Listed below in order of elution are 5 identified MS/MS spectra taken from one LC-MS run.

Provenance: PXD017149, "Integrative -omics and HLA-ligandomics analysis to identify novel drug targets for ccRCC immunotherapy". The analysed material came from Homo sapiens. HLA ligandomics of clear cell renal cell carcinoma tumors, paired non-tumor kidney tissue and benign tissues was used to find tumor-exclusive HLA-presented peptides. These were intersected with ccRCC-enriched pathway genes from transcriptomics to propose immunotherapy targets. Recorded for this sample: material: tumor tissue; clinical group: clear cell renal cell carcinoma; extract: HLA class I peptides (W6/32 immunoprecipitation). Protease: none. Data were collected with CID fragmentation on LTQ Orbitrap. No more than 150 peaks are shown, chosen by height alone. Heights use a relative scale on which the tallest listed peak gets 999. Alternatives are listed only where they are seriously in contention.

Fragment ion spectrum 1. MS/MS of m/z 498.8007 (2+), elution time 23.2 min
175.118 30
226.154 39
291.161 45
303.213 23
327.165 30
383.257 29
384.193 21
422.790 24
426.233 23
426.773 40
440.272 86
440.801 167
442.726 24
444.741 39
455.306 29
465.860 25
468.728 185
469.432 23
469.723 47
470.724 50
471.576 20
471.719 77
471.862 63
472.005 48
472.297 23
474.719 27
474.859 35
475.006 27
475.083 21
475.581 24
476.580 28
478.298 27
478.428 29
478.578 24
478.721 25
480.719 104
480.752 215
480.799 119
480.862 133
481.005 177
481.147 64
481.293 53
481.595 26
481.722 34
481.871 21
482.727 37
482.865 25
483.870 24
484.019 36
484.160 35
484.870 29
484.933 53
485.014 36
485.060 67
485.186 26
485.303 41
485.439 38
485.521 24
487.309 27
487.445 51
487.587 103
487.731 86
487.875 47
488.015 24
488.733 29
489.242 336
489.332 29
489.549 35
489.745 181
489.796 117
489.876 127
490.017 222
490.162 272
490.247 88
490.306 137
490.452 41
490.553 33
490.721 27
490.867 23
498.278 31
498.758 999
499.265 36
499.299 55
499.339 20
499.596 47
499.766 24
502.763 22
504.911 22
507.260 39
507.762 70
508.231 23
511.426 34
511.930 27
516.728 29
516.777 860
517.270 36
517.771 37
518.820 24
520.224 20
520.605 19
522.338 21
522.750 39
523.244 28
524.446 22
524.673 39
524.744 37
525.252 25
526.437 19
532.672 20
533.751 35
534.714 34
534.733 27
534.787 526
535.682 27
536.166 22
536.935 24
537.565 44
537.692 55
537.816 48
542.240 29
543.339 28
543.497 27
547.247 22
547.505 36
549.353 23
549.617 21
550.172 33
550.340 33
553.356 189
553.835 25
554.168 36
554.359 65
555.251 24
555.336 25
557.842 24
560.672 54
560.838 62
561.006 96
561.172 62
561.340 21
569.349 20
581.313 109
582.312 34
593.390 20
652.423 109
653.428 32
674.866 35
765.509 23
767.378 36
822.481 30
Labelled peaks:
- y1 +R, 175.118
- y2 +K, 303.213
- y3 +H, 440.272
- y4 +I, 553.356
- y5 +V, 652.423
- y6 +L, 765.509
- y6²⁺, 383.257
- y7²⁺ +S, 426.773
- b8, 822.481
- b4-H2O, 327.165
- b5-H2O, 426.233
- p-H2O²⁺, 489.796
- y4 M+1, 554.359
- y5 M+1, 653.428
Assignment: GSSLVIHKR
P(correct): 90%
PTMs: none; Theoretical neutral mass: 995.5876 Da; Protein: Zinc finger protein 331 (ZNF331, Q9NQX6); Measured neutral mass: 995.587 Da

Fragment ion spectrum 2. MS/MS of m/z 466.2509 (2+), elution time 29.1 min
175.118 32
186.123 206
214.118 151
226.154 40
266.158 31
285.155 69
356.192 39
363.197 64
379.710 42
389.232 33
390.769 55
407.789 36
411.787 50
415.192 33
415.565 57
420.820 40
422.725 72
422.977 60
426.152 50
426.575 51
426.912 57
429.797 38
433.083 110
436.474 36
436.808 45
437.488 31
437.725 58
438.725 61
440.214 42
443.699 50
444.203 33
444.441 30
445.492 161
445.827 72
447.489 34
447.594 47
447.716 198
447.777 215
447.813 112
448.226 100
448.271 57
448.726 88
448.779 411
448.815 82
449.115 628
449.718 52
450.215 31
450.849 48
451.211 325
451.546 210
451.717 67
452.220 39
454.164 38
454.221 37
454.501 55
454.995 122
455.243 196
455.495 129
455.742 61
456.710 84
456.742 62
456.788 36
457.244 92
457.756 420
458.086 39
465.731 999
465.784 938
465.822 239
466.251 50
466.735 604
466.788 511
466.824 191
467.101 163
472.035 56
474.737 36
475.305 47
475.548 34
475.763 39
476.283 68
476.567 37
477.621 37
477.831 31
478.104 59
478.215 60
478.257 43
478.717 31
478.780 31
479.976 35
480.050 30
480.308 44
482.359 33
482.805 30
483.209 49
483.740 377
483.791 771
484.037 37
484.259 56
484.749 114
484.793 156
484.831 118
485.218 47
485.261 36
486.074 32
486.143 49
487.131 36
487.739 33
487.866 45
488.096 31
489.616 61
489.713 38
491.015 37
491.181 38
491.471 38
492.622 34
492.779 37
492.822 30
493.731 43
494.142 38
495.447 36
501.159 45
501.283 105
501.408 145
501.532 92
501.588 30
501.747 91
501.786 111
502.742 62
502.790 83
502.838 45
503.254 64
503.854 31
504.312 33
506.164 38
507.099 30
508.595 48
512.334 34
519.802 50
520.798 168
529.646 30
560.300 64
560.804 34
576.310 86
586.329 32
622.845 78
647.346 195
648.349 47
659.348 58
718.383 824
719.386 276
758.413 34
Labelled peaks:
- y1 +R, 175.118
- y3 +TS, 363.197
- y5 +NV, 576.310
- y6 +A, 647.346
- y7 +A, 718.383
- b2 +NV, 214.118
- b3 +A, 285.155
- b4 +A, 356.192
- a2, 186.123
- p-H2O²⁺, 457.244
- p²⁺, 466.251
- y6 M+1, 648.349
- y7 M+1, 719.386
Assignment: NVAANVTSR
P(correct): 98%
PTMs: none; Theoretical neutral mass: 930.4883 Da; Protein: Speckle targeted PIP5K1A-regulated poly(A) polymerase (TUT1, Q9H6E5); Measured neutral mass: 930.487 Da

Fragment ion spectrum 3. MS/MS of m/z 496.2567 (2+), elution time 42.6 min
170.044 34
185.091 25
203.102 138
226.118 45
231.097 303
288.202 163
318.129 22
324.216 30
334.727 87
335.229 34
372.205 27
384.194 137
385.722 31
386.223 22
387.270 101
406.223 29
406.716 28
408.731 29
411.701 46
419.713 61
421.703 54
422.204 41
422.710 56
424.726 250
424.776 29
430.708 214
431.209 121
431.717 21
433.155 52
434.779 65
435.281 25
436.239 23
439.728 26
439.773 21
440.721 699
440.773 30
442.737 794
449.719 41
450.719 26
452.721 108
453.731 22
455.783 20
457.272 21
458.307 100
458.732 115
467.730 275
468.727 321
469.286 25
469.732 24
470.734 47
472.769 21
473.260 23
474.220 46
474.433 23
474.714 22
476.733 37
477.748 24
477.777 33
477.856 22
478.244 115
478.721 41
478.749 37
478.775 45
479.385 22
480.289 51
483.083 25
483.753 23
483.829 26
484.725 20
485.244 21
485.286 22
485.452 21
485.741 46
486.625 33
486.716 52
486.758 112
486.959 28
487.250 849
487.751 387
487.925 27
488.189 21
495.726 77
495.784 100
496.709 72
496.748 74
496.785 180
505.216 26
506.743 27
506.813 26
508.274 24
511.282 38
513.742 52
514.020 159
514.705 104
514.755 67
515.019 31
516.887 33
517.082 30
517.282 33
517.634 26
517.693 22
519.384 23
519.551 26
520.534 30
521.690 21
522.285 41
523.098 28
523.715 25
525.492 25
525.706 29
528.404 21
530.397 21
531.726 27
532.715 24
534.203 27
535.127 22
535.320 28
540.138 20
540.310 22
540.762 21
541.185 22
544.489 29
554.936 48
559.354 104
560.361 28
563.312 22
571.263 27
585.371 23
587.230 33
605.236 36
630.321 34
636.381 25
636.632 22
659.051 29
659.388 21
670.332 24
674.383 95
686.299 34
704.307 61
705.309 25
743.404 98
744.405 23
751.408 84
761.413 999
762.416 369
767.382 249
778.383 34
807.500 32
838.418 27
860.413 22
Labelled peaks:
- y2 +RL, 288.202
- y3 +V, 387.270
- y4 +A, 458.307
- y5 +T, 559.354
- y6 +D, 674.383
- y7 +S, 761.413
- b2 +TE, 231.097
- b3 +S, 318.129
- b4 +D, 433.155
- b5 +T, 534.203
- b6 +A, 605.236
- b7 +V, 704.307
- b8 +R, 860.413
- b8²⁺, 430.708
- y7-H2O, 743.404
- y7-H2O²⁺, 372.205
- b6-H2O, 587.230
- b7-H2O, 686.299
- b8-H2O²⁺, 421.703
- a2, 203.102
- p-H2O²⁺, 487.250
- b8-H2O²⁺ M+1, 422.204
- b8²⁺ M+1, 431.209
- p-H2O²⁺ M+1, 487.751
- y5 M+1, 560.361
- b7 M+1, 705.309
- y7-H2O M+1, 744.405
- y7 M+1, 762.416
Assignment: TESDTAVRL
P(correct): 99%
PTMs: none; Theoretical neutral mass: 990.4982 Da; Protein: Rho-associated protein kinase 1 (ROCK1, Q13464); Measured neutral mass: 990.499 Da

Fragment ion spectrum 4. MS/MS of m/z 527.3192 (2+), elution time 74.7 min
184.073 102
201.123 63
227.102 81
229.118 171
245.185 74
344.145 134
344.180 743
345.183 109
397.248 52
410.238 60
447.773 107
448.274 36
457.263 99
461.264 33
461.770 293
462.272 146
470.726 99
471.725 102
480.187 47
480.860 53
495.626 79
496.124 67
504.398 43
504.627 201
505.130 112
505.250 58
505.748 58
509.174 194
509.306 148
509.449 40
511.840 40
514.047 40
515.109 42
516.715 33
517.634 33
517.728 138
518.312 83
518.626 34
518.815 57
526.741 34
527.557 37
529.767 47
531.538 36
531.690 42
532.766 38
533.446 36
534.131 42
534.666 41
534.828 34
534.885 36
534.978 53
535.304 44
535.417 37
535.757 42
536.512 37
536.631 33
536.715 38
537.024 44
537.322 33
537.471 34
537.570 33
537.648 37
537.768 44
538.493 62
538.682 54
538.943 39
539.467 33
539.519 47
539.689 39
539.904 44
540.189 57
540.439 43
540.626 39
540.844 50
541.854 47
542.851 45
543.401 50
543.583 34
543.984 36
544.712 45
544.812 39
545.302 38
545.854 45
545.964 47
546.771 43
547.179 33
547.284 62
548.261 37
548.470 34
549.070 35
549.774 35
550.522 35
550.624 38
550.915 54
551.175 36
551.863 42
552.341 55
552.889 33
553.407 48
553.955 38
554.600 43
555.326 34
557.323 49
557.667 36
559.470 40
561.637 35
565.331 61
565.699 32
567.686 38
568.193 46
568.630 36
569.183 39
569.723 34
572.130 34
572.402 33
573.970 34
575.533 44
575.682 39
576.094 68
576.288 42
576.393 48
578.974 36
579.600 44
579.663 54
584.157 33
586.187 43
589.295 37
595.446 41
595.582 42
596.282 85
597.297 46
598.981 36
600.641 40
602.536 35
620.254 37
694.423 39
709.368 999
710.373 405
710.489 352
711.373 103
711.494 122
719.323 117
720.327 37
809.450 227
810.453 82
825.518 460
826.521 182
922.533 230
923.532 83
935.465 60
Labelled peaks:
- y2 +LL, 245.185
- y6, 710.489
- y7 +D, 825.518
- b2 +VE, 229.118
- b3 +D, 344.145
- b5 +PR, 597.297
- b7 +VL, 809.450
- b8 +L, 922.533
- b8²⁺, 461.770
- a2, 201.123
- p-H2O²⁺, 518.312
- b8²⁺ M+1, 462.272
- p-H2O²⁺ M+1, 518.815
- y6 M+1, 711.494
- b7 M+1, 810.453
- y7 M+1, 826.521
- b8 M+1, 923.532
Assignment: VEDPRVLLL
P(correct): 99%
PTMs: none; Theoretical neutral mass: 1052.6230 Da; Protein: Dihydrolipoyllysine-residue succinyltransferase component of 2-oxoglutarate dehydrogenase complex, mitochondrial (DLST, P36957); Measured neutral mass: 1052.624 Da

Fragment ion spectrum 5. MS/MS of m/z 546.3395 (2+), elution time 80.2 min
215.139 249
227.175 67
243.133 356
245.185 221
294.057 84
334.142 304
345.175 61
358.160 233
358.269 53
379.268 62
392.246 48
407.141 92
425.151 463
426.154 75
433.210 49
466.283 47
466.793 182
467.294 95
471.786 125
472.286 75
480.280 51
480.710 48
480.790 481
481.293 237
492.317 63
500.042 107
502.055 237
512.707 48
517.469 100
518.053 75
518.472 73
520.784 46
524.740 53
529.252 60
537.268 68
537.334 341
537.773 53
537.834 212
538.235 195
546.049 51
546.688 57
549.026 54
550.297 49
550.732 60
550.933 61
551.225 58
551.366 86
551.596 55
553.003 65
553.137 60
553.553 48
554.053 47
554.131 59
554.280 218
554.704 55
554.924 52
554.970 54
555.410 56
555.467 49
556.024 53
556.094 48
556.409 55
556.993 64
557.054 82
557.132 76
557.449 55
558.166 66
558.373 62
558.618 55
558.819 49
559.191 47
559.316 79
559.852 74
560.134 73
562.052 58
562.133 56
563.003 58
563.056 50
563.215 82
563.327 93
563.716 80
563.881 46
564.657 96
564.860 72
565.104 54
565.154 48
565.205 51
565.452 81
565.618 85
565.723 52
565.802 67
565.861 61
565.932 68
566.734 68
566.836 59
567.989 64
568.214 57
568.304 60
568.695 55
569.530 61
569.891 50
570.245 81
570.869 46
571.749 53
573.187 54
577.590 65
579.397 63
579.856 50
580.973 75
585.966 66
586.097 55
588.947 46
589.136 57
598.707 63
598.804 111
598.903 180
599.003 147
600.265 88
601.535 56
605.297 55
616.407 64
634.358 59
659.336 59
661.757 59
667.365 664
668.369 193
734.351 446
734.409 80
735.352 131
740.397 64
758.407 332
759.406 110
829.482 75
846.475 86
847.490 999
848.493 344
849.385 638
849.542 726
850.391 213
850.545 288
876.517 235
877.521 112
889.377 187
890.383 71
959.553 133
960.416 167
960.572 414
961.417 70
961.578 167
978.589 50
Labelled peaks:
- y2 +LL, 245.185
- y3 +I, 358.269
- y7, 849.542
- y8 +E, 978.589
- b2 +IE, 243.133
- b6, 734.409
- b7 +I, 847.490
- b8 +L, 960.572
- b8²⁺, 480.790
- y2-H2O, 227.175
- b7-H2O, 829.482
- b8-H2O²⁺, 471.786
- a2, 215.139
- p-H2O²⁺, 537.334
- internal-ESK, 345.175
- b8-H2O²⁺ M+1, 472.286
- b8²⁺ M+1, 481.293
- p-H2O²⁺ M+1, 537.834
- b7 M+1, 848.493
- y7 M+1, 850.545
- b8 M+1, 961.578
Assignment: IESKYLILL
P(correct): 95%
PTMs: none; Theoretical neutral mass: 1090.6638 Da; Protein: TBC1 domain family member 2B (TBC1D2B, Q9UPU7); Measured neutral mass: 1090.664 Da